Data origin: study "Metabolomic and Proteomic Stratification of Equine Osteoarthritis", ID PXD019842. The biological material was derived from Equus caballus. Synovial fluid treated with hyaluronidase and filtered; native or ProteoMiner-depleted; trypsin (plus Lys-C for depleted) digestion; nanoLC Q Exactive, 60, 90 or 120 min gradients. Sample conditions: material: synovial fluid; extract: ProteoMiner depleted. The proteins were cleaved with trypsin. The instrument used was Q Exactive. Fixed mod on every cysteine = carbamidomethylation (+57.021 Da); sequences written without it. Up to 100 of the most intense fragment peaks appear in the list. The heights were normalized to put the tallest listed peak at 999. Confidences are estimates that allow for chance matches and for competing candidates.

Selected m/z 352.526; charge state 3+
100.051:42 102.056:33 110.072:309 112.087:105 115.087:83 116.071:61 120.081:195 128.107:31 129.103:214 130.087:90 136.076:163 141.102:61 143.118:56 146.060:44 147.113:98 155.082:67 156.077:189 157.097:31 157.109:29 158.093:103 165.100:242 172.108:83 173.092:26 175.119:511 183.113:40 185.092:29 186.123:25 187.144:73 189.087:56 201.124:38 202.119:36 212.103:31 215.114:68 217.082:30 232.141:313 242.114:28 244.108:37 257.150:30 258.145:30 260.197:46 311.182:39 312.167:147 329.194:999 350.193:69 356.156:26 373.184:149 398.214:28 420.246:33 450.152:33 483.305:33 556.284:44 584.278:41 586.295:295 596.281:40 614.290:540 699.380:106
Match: SERPSGIPGR
Probability correct: 99%
PTMs: none
Molecular formula: C43H74N16O15
Theoretical neutral mass: 1054.5520 Da
Cleavages seen: 6 of 9
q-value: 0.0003
Source protein: Ig-like domain-containing protein (A0A3Q2I2H1)
Residues: 51-60
Taxon: Equus caballus
Measured neutral mass: 1054.556 Da
Order not shown by the fragments: S1-E2, P4-G6
Ion assignments: 175.119 (y1), 232.141 (y2), 329.194 (y3), 165.100 (y3++), 420.246 (y8++), 217.082 (b2), 373.184 (b3), 614.290 (b6), 157.109 (y1-H2O), 158.093 (y1-NH3), 215.114 (y2-NH3), 311.182 (y3-H2O), 312.167 (y3-NH3), 356.156 (b3-NH3), 596.281 (b6-H2O), 189.087 (a2), 586.295 (a6), 155.082 (int PG), 157.097 (int PS-CO), 185.092 (int PS), 242.114 (int PSG), 258.145 (int SGI), 398.214 (int RPSG), 102.056 (imm. E), 112.087 (imm. R-NH3)